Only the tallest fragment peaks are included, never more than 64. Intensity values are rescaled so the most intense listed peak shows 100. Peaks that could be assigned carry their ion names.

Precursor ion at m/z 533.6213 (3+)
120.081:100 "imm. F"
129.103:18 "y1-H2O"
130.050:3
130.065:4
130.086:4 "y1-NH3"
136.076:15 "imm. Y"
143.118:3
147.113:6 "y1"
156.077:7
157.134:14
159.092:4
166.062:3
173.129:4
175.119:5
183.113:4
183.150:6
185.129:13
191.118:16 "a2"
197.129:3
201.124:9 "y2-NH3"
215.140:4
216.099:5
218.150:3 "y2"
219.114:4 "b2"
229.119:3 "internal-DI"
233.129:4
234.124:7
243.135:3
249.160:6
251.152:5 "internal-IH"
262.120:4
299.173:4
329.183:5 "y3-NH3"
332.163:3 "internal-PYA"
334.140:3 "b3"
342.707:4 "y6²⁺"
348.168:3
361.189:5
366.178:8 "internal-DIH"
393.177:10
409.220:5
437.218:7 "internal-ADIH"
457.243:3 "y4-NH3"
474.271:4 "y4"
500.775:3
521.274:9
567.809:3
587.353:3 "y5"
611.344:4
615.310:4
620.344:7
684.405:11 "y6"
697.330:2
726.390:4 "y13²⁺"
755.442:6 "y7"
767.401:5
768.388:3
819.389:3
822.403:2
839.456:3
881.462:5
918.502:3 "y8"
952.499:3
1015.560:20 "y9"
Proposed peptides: {"FADIHPYAPIQQAK": 0.99}
Modified residues: none | Elemental formula: C75H111N19O20 | Theoretical neutral mass: 1597.8253 Da | Precursor mass error: +10.5 ppm | Bond coverage: 11 of 13 | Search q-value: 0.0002 | Precursor neutral mass: 1597.842 Da | Residues whose order the peaks leave open: I4-H5

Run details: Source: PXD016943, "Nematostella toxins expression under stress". The material is from Nematostella vectensis. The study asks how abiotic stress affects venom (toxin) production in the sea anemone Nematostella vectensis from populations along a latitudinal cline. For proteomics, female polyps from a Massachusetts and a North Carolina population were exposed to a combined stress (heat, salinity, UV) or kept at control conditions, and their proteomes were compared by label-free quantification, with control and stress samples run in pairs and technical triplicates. Conditions of this sample: material: whole polyps (3 females pooled); strain: North Carolina population; treatment: control (20 °C, normal conditions). Protein digestion was performed with trypsin. Instrument = Q Exactive; fragmentation = HCD.